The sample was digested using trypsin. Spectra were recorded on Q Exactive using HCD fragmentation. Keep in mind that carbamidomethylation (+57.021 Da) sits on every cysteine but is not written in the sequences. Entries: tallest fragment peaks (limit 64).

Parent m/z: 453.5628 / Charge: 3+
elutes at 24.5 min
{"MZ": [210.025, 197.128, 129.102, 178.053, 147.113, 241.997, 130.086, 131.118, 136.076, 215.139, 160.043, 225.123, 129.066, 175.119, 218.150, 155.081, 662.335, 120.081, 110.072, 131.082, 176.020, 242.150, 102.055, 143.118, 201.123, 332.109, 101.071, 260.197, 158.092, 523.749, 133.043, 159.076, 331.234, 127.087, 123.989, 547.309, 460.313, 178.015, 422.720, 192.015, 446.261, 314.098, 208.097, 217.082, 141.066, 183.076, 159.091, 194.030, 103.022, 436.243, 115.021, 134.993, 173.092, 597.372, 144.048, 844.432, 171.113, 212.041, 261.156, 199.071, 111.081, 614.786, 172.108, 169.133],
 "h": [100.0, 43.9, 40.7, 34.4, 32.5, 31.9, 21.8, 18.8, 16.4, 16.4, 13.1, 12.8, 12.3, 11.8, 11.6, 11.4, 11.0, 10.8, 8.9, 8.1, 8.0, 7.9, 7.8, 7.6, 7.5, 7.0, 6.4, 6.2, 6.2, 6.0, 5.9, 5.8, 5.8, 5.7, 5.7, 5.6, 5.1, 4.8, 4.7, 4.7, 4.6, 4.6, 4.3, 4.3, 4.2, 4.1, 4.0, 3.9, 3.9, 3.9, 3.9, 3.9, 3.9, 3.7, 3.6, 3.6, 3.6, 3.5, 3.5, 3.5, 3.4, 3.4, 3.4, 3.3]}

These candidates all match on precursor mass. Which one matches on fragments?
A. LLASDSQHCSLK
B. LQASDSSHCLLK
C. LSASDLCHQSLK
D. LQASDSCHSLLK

D = LQASDSCHSLLK. The counts of b and y ions that match are 2 for A, 6 for B, 3 for C and 8 for D.

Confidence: 0.99
Peak identities: 129.102 -> y1-H2O, 147.113 -> y1, 130.086 -> y1-NH3, 225.123 -> b2-NH3, 110.072 -> H immonium, 242.150 -> b2, 101.071 -> Q immonium, 260.197 -> y2, 523.749 -> y9++, 133.043 -> C(cam) immonium, 460.313 -> y4, 422.720 -> y7++, 597.372 -> y5, 844.432 -> y7, 614.786 -> y11-NH3++